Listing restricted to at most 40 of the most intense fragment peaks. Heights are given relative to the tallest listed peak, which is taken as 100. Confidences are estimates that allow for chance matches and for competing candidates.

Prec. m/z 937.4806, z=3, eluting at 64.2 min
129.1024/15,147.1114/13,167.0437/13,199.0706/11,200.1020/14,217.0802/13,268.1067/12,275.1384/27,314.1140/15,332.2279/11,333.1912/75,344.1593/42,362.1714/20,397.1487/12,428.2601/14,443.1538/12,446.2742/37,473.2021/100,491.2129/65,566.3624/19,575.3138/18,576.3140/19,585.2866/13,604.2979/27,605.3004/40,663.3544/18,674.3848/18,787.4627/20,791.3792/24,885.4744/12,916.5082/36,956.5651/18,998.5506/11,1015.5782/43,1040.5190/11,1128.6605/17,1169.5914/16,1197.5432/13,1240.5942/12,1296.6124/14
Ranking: no confident match

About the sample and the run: Proteins were digested with trypsin. Spectra were acquired by HCD fragmentation; the instrument was Orbitrap Fusion Lumos.